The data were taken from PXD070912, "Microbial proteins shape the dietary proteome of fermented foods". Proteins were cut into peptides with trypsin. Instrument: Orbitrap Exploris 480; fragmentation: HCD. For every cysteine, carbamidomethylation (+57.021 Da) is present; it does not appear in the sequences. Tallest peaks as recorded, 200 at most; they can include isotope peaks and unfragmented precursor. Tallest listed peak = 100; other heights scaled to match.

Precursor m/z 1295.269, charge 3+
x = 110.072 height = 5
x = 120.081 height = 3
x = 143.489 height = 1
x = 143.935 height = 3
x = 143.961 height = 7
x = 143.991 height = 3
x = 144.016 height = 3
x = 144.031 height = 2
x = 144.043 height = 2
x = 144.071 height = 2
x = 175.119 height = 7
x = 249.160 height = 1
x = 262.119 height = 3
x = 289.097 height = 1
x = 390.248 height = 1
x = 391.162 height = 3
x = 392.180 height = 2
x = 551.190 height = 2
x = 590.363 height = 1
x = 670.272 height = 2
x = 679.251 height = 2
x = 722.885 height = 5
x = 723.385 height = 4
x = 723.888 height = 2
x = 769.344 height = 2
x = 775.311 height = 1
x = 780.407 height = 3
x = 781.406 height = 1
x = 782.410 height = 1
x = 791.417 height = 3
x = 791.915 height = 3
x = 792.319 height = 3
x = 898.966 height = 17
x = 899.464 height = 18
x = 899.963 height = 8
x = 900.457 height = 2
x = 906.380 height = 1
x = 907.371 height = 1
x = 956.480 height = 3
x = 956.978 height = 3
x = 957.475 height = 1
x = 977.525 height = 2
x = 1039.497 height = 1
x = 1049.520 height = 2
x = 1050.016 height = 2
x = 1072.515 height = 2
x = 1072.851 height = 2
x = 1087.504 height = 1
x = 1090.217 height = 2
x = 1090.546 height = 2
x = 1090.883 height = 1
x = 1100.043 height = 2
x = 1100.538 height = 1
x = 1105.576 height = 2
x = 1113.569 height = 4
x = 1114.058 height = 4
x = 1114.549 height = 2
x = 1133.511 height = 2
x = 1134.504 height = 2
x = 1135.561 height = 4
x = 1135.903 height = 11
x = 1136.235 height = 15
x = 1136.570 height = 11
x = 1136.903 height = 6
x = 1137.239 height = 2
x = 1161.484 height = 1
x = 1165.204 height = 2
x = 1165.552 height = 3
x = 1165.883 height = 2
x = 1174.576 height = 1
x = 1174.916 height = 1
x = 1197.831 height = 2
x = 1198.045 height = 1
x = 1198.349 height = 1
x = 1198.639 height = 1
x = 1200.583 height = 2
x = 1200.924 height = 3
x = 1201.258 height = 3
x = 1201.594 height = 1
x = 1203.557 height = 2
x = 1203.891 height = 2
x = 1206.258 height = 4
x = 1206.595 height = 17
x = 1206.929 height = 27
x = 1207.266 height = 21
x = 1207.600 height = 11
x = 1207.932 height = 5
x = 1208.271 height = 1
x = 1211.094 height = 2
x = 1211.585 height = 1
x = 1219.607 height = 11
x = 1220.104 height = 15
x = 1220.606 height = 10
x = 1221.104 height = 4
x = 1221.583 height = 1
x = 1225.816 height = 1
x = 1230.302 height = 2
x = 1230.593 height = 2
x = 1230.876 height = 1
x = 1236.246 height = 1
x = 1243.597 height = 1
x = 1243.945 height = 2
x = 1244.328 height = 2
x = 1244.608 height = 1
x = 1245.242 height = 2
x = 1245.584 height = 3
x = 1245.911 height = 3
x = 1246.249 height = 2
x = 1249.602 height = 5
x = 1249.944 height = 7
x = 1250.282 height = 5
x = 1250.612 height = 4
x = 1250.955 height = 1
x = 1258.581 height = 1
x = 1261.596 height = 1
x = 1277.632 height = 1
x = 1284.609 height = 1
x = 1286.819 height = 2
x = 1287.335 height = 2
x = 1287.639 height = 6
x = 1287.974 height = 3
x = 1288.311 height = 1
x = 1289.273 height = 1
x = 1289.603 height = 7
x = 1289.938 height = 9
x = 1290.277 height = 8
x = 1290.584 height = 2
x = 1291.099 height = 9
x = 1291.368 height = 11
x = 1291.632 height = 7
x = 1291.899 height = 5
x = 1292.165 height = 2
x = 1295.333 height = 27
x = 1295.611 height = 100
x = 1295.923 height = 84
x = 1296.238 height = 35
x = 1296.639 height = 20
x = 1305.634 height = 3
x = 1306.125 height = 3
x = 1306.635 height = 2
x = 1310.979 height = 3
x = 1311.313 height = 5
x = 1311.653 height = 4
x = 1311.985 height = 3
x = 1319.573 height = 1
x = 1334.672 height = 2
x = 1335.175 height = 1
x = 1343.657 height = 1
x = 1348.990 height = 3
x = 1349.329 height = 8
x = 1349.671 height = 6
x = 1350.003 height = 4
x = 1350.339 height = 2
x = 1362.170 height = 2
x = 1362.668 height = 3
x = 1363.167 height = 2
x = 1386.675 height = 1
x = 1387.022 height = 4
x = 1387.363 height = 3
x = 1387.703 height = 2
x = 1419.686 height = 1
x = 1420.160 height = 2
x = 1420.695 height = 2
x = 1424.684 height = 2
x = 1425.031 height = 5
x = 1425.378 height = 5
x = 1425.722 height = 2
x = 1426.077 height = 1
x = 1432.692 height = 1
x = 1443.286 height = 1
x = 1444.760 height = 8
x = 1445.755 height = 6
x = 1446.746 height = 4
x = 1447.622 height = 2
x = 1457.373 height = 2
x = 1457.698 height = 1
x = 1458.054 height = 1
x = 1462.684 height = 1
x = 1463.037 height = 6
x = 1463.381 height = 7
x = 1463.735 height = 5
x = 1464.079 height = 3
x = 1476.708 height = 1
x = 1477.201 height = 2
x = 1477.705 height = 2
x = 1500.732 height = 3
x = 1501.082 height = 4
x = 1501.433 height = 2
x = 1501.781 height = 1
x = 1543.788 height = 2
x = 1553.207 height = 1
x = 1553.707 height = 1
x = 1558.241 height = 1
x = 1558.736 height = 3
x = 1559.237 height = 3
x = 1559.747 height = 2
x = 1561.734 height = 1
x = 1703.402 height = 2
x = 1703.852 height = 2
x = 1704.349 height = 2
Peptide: IYDYDVYNDLGDPDKGEN(+0.98)HARPVLGGNDTFPYPR, 0.85
Formula: C173H247N45O58 | Monoisotopic mass: 3882.7762 Da | Intensity explained: 20% | Bond coverage: 14 of 33 | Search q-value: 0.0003
Fragment assignments: 899.464 [y16^2+ iso1], 898.966 [y16^2+], 1220.104 [y22^2+ iso1], 1219.607 [y22^2+], 1220.606 [y22^2+ iso2], 1289.938 [prec-NH3^3+ iso1], 1290.277 [prec-NH3^3+ iso2], 899.963 [y16^2+ iso2], 1289.603 [prec-NH3^3+], 175.119 [y1], 110.072 [Imm-H], 1221.104 [y22^2+ iso3], 1113.569 [y20^2+], 1362.668 [y25^2+ iso1], 780.407 [y6], 120.081 [Imm-F], 956.480 [y17^2+], 1558.736 [y28^2+ iso1], 1306.125 [y24^2+ iso1], 1559.237 [y28^2+ iso2], 956.978 [y17^2+ iso1], 1305.634 [y24^2+], 1306.635 [y24^2+ iso2], 769.344 [b6], 1049.520 [y19^2+], 1050.016 [y19^2+ iso1], 900.457 [y16^2+ iso3], 1477.705 [y27^2+ iso2], 1362.170 [y25^2+], 1477.201 [y27^2+ iso1], 392.180 [b3], 1363.167 [y25^2+ iso2], 670.272 [b5], 1211.094 [y22-NH3^2+], 1559.747 [y28^2+ iso3], 1558.241 [y28^2+], 1419.686 [y26^2+], 249.160 [a2], 781.406 [y6 iso1], 1476.708 [y27^2+], 1161.484 [b9], 957.475 [y17^2+ iso2], 782.410 [y6 iso2], 1289.273 [prec-H2O^3+]